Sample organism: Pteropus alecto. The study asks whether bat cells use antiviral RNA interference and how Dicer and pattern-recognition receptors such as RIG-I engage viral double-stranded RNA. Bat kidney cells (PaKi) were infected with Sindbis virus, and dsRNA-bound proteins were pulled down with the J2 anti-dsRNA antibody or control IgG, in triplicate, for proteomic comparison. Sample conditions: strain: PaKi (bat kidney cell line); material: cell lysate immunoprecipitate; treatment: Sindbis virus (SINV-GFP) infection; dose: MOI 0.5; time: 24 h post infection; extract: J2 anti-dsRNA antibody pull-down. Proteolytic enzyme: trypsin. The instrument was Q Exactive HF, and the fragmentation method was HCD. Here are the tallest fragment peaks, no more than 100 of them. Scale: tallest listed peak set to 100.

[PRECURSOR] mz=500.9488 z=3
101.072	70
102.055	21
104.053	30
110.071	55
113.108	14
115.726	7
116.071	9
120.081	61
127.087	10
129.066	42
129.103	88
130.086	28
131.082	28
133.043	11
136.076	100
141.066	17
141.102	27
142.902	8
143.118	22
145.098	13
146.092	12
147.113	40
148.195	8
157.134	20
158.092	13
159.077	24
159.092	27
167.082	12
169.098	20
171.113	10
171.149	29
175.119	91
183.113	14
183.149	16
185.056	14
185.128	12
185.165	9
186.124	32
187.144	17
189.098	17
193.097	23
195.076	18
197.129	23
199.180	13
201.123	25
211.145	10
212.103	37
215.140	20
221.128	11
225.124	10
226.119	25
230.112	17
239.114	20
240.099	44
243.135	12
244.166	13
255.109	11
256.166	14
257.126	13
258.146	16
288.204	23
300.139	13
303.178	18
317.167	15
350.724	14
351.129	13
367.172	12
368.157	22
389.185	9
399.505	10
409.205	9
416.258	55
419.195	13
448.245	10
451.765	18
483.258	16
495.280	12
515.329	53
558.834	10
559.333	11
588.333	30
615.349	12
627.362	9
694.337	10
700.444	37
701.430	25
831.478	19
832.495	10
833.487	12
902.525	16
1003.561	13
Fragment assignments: 175.119 y1+ +R | 303.178 y2+ +Q | 416.258 y3+ +L | 515.329 y4+ +V | 700.444 y5+ +K(cam) | 350.724 y5++ | 831.478 y6+ +M | 902.525 y7+ +A | 451.765 y7++ | 1003.561 y8+ +T | 558.834 y9++ +L | 257.126 b2+ +QQ | 158.092 y1-NH3+ | 239.114 b2-H2O+ | 240.099 b2-NH3+ | 367.172 b3-H2O+ | 368.157 b3-NH3+ | 101.072 a1+ | 495.280 parent-NH3+++ | 104.053 M immonium | 559.333 y9++ isotope
Likeliest peptide: QQQLTAMK(cam)VLQR (45%); QQQLTAMK(cam)VIQR (45%)